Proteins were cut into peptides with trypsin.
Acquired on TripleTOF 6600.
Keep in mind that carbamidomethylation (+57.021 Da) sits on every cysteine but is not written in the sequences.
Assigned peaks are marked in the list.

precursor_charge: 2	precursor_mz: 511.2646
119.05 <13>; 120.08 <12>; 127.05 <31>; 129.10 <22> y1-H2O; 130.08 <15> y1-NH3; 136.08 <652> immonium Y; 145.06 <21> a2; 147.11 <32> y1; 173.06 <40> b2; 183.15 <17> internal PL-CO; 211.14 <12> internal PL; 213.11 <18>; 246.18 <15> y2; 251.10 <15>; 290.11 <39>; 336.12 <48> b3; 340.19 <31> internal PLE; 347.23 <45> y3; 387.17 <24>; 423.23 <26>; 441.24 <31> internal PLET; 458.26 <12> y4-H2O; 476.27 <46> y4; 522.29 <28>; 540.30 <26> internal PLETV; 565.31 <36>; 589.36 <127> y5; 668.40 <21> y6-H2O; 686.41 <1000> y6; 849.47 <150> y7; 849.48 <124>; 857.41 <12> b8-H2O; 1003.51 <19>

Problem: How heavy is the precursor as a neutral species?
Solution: M = (m/z − 1.00728) × 2 = 1020.515 Da.

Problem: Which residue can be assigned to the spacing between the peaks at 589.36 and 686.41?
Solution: That is a gap of 97.05, so it matches proline (P) (residue mass 97.05).

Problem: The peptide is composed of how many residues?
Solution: Number of residues: 9.

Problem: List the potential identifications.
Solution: GDYPLETVK
Chance of being right: 99%

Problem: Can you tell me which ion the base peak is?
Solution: The ion y6 accounts for m/z 686.41: the last 6 residues (PLETVK), charge 1+.

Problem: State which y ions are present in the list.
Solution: y1, y2, y3, y4, y5, y6 and y7.

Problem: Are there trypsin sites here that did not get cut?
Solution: No site was missed.

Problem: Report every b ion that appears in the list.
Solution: b2 and b3.